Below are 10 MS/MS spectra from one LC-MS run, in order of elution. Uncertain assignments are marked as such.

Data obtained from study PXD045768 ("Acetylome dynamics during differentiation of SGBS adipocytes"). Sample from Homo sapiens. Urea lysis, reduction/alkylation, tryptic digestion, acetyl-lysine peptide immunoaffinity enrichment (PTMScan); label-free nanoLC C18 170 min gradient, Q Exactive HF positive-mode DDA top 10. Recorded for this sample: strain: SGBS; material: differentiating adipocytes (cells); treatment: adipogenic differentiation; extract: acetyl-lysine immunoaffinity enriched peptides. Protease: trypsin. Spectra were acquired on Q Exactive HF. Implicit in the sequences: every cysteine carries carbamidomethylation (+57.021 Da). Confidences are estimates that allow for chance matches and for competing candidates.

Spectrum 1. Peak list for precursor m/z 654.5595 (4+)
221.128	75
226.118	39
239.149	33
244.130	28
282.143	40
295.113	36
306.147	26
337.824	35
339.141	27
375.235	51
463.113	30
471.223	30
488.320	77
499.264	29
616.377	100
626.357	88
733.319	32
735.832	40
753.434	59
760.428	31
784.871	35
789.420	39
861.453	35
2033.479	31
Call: ADK(ac)DYHFKVDNDENEHQLSLR
ID confidence: 55%
Not ruled out: ADKDYHFK(ac)VDNDENEHQLSLR, probability 30%
Assigned peaks for the first candidate: 375.235 -> y3; 488.320 -> y4; 616.377 -> y5; 753.434 -> y6; 784.871 -> y13 2+

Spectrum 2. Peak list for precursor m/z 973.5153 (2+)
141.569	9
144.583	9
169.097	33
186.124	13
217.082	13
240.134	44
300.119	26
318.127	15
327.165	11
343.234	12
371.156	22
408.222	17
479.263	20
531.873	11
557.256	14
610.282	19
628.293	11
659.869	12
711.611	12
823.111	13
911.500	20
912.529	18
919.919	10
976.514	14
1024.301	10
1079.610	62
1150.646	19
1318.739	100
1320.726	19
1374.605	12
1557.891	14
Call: SETAPAAPAAPAPAEK(ac)TPVK
ID confidence: 90%
Not ruled out: nothing close
Modifications: acetylation on K16
Theoretical neutral mass: 1945.0157 Da
Matched intensity: 69%
Assigned peaks: 169.097 -> int. AP; 217.082 -> b2; 240.134 -> int. APA; 300.119 -> b3-H2O; 318.127 -> b3; 343.234 -> y3; 371.156 -> b4-H2O; 408.222 -> int. PAAPA; 479.263 -> int. PAAPAA; 557.256 -> b6; 610.282 -> b7-H2O; 628.293 -> b7; 659.869 -> y13 2+; 1079.610 -> y10; 1150.646 -> y11; 1318.739 -> y13

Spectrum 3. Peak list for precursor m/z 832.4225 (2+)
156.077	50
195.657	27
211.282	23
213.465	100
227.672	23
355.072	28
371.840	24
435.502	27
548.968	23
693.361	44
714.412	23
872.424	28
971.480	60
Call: CGAHYK(ac)LVPQQLAH
ID confidence: 55%
Not ruled out: nothing close
Assigned peaks: 156.077 -> y1; 693.361 -> y6; 872.424 -> b7; 971.480 -> b8

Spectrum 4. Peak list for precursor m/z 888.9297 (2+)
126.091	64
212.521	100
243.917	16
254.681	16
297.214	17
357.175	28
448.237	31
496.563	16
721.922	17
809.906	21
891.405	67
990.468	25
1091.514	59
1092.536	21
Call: DTGEK(ac)LTVAENEAETK
ID confidence: 90%
Not ruled out: nothing close
Modifications: acetylation on K5
Theoretical neutral mass: 1775.8425 Da
Matched intensity: 55%
Assigned peaks: 126.091 -> immonium K(ac)-NH3; 357.175 -> int. GEK(ac); 448.237 -> y4; 891.405 -> y8; 990.468 -> y9; 1091.514 -> y10

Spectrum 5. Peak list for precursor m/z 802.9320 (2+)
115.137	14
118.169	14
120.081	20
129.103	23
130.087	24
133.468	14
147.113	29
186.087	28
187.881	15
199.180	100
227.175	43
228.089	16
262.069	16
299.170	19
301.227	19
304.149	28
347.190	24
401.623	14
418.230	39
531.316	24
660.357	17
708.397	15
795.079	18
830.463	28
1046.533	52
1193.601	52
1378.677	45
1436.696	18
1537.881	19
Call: LLGQFSEK(ac)ELAAEK
ID confidence: 99%
Not ruled out: nothing close
Modifications: acetylation on K8
Theoretical neutral mass: 1603.8457 Da
Matched intensity: 72%
Assigned peaks: 120.081 -> immonium F; 129.103 -> y1-H2O; 130.087 -> y1-NH3; 147.113 -> y1; 186.087 -> int. GQ; 199.180 -> a2; 227.175 -> b2; 299.170 -> int. LGQ; 347.190 -> y3; 418.230 -> y4; 531.316 -> y5; 660.357 -> y6; 830.463 -> y7; 1046.533 -> y9; 1193.601 -> y10; 1378.677 -> y12

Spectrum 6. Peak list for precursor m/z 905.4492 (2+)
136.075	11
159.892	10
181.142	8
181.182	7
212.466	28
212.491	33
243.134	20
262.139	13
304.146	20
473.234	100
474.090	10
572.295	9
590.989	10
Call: IEYDTFGELK(ac)VPNDK
ID confidence: 90%
Not ruled out: nothing close
Modifications: acetylation on K10
Theoretical neutral mass: 1808.8832 Da
Matched intensity: 55%
Assigned peaks: 136.075 -> immonium Y; 243.134 -> b2; 262.139 -> y2; 473.234 -> y4; 572.295 -> y5

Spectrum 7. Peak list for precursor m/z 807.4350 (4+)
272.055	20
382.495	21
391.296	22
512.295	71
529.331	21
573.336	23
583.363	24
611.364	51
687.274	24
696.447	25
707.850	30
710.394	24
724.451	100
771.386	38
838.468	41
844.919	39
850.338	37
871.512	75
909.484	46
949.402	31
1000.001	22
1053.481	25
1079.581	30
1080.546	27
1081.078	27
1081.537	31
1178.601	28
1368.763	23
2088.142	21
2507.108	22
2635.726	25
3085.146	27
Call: RLNQVIFPVSYNDKFYKDVLEVGELAK(ac)
ID confidence: 30%
Not ruled out: RLNQVIFPVSYNDK(ac)FYKDVLEVGELAK, probability 20%; RLNQVIFPVSYNDKFYK(ac)DVLEVGELAK, probability 10%
Assigned peaks for the first candidate: 512.295 -> b4; 611.364 -> b5; 696.447 -> a6; 724.451 -> b6; 871.512 -> b7; 1080.546 -> y18 2+; 1178.601 -> y20 2+

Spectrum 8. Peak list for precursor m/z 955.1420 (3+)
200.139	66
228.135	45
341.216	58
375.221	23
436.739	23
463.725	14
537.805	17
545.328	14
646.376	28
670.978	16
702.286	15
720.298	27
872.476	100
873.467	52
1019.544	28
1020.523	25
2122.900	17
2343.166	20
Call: NLIPFDQMTIEDLNEAFPETK(ac)LDK
ID confidence: 90%
Not ruled out: nothing close
Modifications: acetylation on K21
Theoretical neutral mass: 2862.3997 Da
Matched intensity: 70%
Assigned peaks: 200.139 -> a2; 228.135 -> b2; 341.216 -> b3; 375.221 -> y3; 436.739 -> y7 2+; 545.328 -> y4; 646.376 -> y5; 720.298 -> int. PFDQMT; 872.476 -> y7; 1019.544 -> y8

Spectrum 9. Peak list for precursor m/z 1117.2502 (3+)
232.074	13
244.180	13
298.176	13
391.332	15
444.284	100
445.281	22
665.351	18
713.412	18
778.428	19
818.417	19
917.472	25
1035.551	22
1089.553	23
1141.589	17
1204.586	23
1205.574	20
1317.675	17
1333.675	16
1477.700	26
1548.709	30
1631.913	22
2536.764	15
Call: LPEDPLLSGLLDSPALK(ac)ACLDTAVENMPSLK
ID confidence: 90%
Not ruled out: nothing close
Modifications: acetylation on K17
Theoretical neutral mass: 3348.7197 Da
Matched intensity: 69%
Assigned peaks: 232.074 -> int. AC; 298.176 -> int. PSL; 444.284 -> y4; 665.351 -> b6; 778.428 -> b7; 818.417 -> y7; 917.472 -> y8; 1089.553 -> y10; 1204.586 -> y11; 1317.675 -> y12; 1477.700 -> y13; 1548.709 -> y14; 1631.913 -> b16

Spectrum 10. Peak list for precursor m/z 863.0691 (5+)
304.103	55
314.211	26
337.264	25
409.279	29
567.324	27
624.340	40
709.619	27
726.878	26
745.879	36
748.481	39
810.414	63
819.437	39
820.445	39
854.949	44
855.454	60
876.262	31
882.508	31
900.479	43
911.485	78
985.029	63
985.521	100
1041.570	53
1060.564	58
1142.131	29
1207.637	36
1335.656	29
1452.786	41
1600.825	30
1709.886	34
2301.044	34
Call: FYTEDSPGLKVGPVPVLVMSLLFIASVFMLHIWGKYTR
ID confidence: 90%
Not ruled out: nothing close
Modifications: none
Theoretical neutral mass: 4310.3040 Da
Matched intensity: 50%
Assigned peaks: 409.279 -> int. VPVL; 567.324 -> y4; 624.340 -> y5; 745.879 -> b14 2+; 810.414 -> y6; 819.437 -> y13 2+; 854.949 -> y14 2+; 855.454 -> y14 2+ M+1; 900.479 -> b17 2+; 911.485 -> y15 2+; 985.029 -> y16 2+; 1041.570 -> y17 2+; 1060.564 -> y8